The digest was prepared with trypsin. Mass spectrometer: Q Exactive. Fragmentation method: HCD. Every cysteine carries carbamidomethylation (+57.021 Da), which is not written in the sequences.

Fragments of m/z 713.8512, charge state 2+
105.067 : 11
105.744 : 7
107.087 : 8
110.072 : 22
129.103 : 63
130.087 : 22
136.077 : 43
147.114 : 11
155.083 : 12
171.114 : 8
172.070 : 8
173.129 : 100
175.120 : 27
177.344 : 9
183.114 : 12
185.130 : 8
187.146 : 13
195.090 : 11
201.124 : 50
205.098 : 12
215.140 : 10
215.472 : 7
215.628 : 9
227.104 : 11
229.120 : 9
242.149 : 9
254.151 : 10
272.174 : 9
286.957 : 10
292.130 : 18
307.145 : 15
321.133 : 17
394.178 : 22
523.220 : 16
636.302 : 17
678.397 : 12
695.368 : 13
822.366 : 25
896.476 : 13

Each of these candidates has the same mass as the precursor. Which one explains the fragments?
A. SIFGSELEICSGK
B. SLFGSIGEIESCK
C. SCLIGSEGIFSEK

The answer is B. Matching b and y ions: 2 for A, 7 for B and 1 for C.

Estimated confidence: 99%
Annotated peaks: 129.103 (y1-H2O), 130.087 (y1-NH3), 147.114 (y1), 171.114 (internal IG), 173.129 (a2), 183.114 (b2-H2O), 201.124 (b2), 205.098 (internal FG), 292.130 (internal FGS), 307.145 (y2), 394.178 (y3), 523.220 (y4), 636.302 (y5), 822.366 (y7)